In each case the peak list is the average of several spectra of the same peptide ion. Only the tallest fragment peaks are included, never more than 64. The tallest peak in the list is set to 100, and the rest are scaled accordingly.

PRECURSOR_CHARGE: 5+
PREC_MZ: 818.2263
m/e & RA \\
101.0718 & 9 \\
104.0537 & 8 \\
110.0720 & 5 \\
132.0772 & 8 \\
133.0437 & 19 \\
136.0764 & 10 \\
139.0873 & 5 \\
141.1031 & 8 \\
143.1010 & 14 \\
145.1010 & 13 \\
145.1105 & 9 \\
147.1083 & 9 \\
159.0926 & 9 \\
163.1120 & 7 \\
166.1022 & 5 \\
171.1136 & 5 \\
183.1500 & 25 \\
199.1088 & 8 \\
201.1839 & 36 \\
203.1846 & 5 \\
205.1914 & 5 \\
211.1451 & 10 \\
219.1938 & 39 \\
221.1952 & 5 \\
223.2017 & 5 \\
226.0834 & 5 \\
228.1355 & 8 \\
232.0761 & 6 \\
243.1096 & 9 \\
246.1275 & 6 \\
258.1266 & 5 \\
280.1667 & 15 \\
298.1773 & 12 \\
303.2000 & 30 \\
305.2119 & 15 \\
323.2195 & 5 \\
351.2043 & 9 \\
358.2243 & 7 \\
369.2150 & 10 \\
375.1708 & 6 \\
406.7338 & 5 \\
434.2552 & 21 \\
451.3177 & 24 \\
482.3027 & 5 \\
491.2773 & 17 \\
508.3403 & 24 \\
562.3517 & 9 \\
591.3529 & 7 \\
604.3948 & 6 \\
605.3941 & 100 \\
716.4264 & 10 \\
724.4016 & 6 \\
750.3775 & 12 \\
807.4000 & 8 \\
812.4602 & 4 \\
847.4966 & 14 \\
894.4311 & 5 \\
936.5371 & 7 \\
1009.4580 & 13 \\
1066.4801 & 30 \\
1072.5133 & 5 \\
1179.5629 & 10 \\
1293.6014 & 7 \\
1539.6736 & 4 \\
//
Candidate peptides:
1. [iTRAQ8plex]-EGVC[Carbamidomethyl]GSDGLNMN[Deamidated]GK[iTRAQ8plex]N[Deamidated]GLAC[Carbamidomethyl]ITPISALNQPGK[iTRAQ8plex] [95%]
PTMs: an iTRAQ 8-plex tag on the N-terminus, carbamidomethylation on C4, deamidation on N12, an iTRAQ 8-plex tag on K14, deamidation on N15, carbamidomethylation on C19 and an iTRAQ 8-plex tag on K31 | Calculated mass: 4086.0952 Da | Explained intensity: 66% | Protein: Succinate dehydrogenase iron-sulfur subunit (sdhB, P07014) | Protein positions: 57-87 | Order not shown by the fragments: V3-C4, M11-N12, G13-N15, G16-L26, N27-Q28
Ions assigned:
101.0718,Imm-Q
104.0537,Imm-M
133.0437,Imm-C(cam)
171.1136,internal-GL
183.1500,internal-PI-CO
199.1088,internal-TP
211.1451,internal-PI
228.1355,internal-LN
232.0761,internal-AC[Carbamidomethyl]
243.1096,internal-NQ
280.1667,internal-PIS-H2O
298.1773,internal-PIS
303.2000,y3²⁺
305.2119,whole tag
369.2150,internal-PISA
375.1708,internal-C[Carbamidomethyl]IT
434.2552,b1
451.3177,y1
482.3027,internal-PISAL
491.2773,b2
508.3403,y2
562.3517,a3
605.3941,y3
716.4264,y4-NH3
750.3775,b4
807.4000,b5
847.4966,y5
894.4311,b6
1009.4580,b7
1066.4801,b8
1072.5133,b15²⁺
1179.5629,b9
1293.6014,b10
1539.6736,b12

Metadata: Species of origin: Escherichia coli. Precursors were fragmented using HCD.